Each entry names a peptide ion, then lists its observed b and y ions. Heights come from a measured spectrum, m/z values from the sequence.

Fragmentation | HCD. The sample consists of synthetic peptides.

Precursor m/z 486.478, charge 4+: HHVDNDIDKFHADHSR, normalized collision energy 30
556.765 = 100 "y9++"
718.290 = 60 "b6"
399.210 = 50 "y3"
359.649 = 49 "b6++"
275.125 = 45 "b2"
585.274 = 43 "y5"
722.333 = 35 "y6"
499.252 = 35 "y8++"
613.307 = 31 "y10++"
602.615 = 31 "y15+++"
361.670 = 29 "y6++"
435.204 = 28 "y7++"
514.237 = 26 "y4"
489.220 = 20 "b4"
409.207 = 18 "y10+++"
670.821 = 17 "y11++"
869.401 = 17 "y7"
785.356 = 16 "y13++"
245.114 = 15 "b4++"
293.141 = 12 "y5++"
262.151 = 12 "y2"
175.119 = 11 "y1"
200.109 = 11 "y3++"
302.135 = 11 "b5++"
374.194 = 10 "b3"
727.842 = 7 "y12++"
447.550 = 6 "y11+++"
523.906 = 6 "y13+++"
556.929 = 5 "y14+++"
946.401 = 4 "b8"
485.564 = 3 "y12+++"
371.513 = 3 "y9+++"
715.334 = 3 "b12++"
831.374 = 2 "b7"
333.170 = 2 "y8+++"
611.286 = 2 "b10++"
515.567 = 2 "b13+++"
240.102 = 2 "b6+++"
138.066 = 2 "b2++"

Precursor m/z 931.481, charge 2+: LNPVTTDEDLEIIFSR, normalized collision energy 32
1438.706 = 100 "y12"
1337.658 = 47 "y11"
228.134 = 38 "b2"
1236.611 = 29 "y10"
817.917 = 27 "y14++"
1121.584 = 25 "y9"
877.514 = 25 "y7"
409.219 = 21 "y3"
522.303 = 19 "y4"
1634.827 = 18 "y14"
992.541 = 17 "y8"
635.388 = 17 "y5"
764.430 = 14 "y6"
325.187 = 13 "b3"
1537.774 = 11 "y13"
262.151 = 7 "y2"
175.119 = 5 "y1"
424.255 = 5 "b4"
525.303 = 2 "b5"
1227.574 = 1 "b11"

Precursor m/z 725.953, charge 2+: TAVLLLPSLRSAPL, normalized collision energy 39
840.494 = 100 "y8"
272.160 = 58 "b3"
173.092 = 44 "b2"
953.578 = 31 "y9"
385.245 = 25 "b4"
1066.662 = 20 "y10"
229.155 = 19 "y2"
1179.746 = 10 "y11"
498.329 = 7 "b5"
743.441 = 3 "y7"
543.325 = 3 "y5"
420.751 = 2 "y8++"
656.409 = 2 "y6"
1222.752 = 1 "b12"
1278.814 = 1 "y12"
1151.715 = 1 "b11"
300.192 = 1 "y3"
611.413 = 1 "b6"
1064.683 = 1 "b10"
576.361 = 1 "b11++"

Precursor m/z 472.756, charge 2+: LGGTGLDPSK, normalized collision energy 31
831.421 = 100 "y9"
331.198 = 93 "y3"
171.113 = 57 "b2"
774.399 = 39 "y8"
616.330 = 35 "y6"
147.113 = 32 "y1"
228.134 = 15 "b3"
717.378 = 13 "y7"
446.225 = 11 "y4"
329.182 = 8 "b4"
234.145 = 8 "y2"
559.309 = 7 "y5"
359.193 = 6 "y7++"
308.669 = 5 "y6++"